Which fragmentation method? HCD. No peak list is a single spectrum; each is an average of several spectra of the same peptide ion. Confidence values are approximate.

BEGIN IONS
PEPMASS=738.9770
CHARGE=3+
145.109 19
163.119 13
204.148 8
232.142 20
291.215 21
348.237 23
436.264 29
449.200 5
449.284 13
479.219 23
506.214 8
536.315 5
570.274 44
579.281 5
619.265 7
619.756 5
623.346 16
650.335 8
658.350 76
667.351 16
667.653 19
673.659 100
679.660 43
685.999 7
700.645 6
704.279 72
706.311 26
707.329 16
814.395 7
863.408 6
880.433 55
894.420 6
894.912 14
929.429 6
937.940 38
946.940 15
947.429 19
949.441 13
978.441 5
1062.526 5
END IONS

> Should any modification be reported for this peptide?
Yes, specifically an iTRAQ 4-plex tag on the N-terminus, carbamidomethylation on C2, phosphorylation on S6, phosphorylation on S10, carbamidomethylation on C12 and an iTRAQ 4-plex tag on K17.

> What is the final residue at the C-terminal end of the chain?
Lysine (K).

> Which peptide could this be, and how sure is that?
(itraq4)-SC(cam)GGES(ph)PRLS(ph)PC(cam)SSTGK(itraq4) 99%

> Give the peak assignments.
tag ion at 145.109, a1 at 204.148, b1 at 232.142, y1 at 291.215, y2 at 348.237, b3 at 449.200, y3 at 449.284, b8-H3PO4^2+ at 479.219, b4 at 506.214, y4 at 536.315, b10-H3PO4^2+ at 619.265, y5 at 623.346, y11-H3PO4^2+ at 658.350, b6-H3PO4 at 704.279, p-H3PO4^3+ at 706.311, y11^2+ at 707.329, y7-NH3 at 863.408, y7 at 880.433, y8-H3PO4 at 949.441, y9-H3PO4 at 1062.526

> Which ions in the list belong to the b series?
b1, b3 and b4.

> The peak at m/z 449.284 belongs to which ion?
m/z 449.284 is identified as y3, representing the last 3 residues (TGK), charge 1+.